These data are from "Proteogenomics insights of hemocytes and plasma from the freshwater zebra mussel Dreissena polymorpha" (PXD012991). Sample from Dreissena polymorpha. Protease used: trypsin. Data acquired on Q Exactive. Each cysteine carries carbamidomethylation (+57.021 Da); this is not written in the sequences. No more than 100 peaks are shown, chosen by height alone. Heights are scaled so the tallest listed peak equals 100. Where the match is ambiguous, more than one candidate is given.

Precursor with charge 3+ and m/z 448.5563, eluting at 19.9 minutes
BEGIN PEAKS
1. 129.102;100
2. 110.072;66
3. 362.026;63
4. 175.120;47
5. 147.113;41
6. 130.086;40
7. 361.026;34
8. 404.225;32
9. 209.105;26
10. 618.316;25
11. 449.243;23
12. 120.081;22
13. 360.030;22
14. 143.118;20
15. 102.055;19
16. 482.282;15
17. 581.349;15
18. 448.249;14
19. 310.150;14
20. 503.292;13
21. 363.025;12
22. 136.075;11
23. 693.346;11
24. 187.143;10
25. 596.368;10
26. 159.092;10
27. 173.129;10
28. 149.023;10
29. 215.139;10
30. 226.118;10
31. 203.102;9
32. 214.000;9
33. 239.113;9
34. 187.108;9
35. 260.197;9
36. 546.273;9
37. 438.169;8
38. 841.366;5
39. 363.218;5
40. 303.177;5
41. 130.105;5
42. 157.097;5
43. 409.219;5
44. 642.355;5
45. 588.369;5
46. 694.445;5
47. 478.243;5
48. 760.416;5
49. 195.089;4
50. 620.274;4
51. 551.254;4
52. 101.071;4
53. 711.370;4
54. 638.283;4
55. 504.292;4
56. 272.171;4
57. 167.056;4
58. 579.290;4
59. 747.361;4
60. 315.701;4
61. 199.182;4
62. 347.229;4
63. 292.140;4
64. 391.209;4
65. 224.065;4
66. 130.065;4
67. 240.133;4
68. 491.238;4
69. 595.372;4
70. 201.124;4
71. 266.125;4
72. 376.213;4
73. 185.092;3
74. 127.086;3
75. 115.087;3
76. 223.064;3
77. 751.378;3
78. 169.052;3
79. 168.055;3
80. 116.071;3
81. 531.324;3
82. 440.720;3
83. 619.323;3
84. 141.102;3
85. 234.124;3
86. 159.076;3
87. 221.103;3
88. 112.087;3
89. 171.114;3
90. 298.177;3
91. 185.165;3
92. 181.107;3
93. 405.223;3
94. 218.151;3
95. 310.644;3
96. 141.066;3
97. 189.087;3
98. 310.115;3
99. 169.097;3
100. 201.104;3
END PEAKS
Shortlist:
1. AHTVSTEDVTQR: 99%
Mods: none | Calculated mass: 1342.6477 Da | Mass error: -0.5 ppm | Bonds covered: 9 of 11 | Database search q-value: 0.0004 | Neutral mass: 1342.647 Da | Residues the ladder does not order: A1-H2, S5-T6
Annotation:
immonium Q	101.07
immonium E	102.06
immonium H	110.07
immonium R-NH3	112.09
y1	175.12
a2	181.11
b2	209.11
b3-H2O	292.14
y2	303.18
b3	310.15
b4-H2O	391.21
y3	404.23
b4	409.22
b5-H2O	478.24
y4	503.29
y4 isotope	504.29
b6-H2O	579.29
y5	618.32
y5 isotope	619.32
y6	747.36
b8	841.37